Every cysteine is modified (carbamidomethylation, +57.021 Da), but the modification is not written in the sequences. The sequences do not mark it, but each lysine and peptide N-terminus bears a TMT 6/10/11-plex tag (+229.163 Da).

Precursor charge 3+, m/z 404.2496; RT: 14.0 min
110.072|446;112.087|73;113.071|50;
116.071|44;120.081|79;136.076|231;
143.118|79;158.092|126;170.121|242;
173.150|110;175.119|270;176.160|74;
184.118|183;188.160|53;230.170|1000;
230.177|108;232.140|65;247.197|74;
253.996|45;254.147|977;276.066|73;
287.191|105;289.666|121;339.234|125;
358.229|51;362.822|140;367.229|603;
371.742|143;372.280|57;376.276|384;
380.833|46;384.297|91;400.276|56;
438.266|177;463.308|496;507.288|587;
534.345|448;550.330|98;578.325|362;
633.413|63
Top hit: HAS(-h2o)AVASK, very likely, 90%
PTMs: dehydration on S3; Chemical formula: C48[13C]8H93N13[15N]2O14; Precursor mass error: +2.8 ppm; Bonds covered: 7 of 7; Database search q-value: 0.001; From protein: FMR1-interacting protein NUFIP2 (NUFIP2, Q7Z417); Species: Homo sapiens; Precursor neutral mass: 1209.727 Da; Order not fixed by the main ion series: none
Identified fragments: 110.072 (Imm-H), 184.118 (b1 2+), 230.170 (cleaved tag), 254.147 (b3 2+), 289.666 (b4 2+), 339.234 (a1), 367.229 (b1), 376.276 (y1), 438.266 (b2), 463.308 (y2), 507.288 (b3), 534.345 (y3), 550.330 (a4), 578.325 (b4), 633.413 (y4)

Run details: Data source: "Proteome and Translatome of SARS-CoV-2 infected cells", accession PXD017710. Taxon: Homo sapiens. Experimental condition: run type: fraction series; material: cells; fraction: 7. The digest was prepared with trypsin. Instrument and fragmentation method: Q Exactive HF, HCD.